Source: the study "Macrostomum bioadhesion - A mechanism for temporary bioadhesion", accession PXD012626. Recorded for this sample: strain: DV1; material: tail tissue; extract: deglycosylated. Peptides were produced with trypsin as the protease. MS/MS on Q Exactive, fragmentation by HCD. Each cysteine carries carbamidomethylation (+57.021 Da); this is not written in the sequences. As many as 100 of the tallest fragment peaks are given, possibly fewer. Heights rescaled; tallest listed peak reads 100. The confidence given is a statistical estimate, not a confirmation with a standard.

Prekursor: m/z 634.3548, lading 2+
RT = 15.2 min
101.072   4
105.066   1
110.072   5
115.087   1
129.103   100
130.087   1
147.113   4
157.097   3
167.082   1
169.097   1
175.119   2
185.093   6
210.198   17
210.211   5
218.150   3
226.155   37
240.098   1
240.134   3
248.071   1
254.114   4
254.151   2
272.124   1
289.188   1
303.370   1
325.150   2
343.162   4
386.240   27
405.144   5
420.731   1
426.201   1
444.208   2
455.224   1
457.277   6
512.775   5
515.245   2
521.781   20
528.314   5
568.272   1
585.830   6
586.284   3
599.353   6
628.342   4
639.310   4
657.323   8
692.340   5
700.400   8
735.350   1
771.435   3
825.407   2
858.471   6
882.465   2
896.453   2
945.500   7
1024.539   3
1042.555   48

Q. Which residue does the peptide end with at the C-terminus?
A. Lysine [K].

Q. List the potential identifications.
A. PKPSSATAAAPAAK
Estimated confidence: 0.99

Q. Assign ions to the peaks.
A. 129.103 = y1-H2O, 1042.555 = y12, 226.155 = b2, 386.240 = y4, 521.781 = y12++, 700.400 = y8, 945.500 = y11, 457.277 = y5, 858.471 = y10, 585.830 = y13++, 599.353 = y7, 185.093 = PS internal, 528.314 = y6, 512.775 = y12-H2O++, 254.114 = PSS-H2O internal, 343.162 = PSSA internal, 147.113 = y1, 771.435 = y9, 157.097 = PS-CO internal, 240.134 = AAP internal, 1024.539 = y12-H2O, 218.150 = y2, 882.465 = b10, 515.245 = PSSATA internal, 444.208 = PSSAT internal, 130.087 = y1-NH3, 289.188 = y3, 420.731 = y10-H2O++, 167.082 = PS-H2O internal, 272.124 = PSS internal, 169.097 = AP internal

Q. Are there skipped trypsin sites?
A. Missed sites: 0.

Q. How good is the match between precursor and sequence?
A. +1.5 ppm, based on a calculated m/z of 634.3539.

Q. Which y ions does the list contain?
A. y1, y2, y3, y4, y5, y6, y7, y8, y9, y10, y11, y12 and y13.

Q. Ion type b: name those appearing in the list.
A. b2 and b10.